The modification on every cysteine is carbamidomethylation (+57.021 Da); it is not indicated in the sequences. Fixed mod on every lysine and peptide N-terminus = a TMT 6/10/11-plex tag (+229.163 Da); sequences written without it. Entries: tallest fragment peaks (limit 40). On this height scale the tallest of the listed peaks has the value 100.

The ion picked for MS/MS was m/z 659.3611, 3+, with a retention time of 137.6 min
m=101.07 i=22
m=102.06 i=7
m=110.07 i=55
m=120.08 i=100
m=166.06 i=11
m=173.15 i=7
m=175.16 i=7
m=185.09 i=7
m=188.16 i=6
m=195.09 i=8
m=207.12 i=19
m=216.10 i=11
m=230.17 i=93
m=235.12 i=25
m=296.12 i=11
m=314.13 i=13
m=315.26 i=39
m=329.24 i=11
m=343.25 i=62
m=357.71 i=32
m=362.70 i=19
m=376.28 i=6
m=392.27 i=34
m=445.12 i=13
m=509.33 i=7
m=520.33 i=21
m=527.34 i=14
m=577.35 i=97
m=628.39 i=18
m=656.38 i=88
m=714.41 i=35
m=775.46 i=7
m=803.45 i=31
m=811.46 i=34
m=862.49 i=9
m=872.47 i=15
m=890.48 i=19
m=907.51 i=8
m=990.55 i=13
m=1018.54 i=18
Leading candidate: no reliable match
Neutral mass: 1975.061 Da

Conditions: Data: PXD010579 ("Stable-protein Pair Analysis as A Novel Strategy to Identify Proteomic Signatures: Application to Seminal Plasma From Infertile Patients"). Origin (species): Homo sapiens. Sample conditions: material: seminal plasma. Enzymatic digestion was performed using trypsin. Spectra from LTQ Orbitrap Velos, fragmentation method HCD.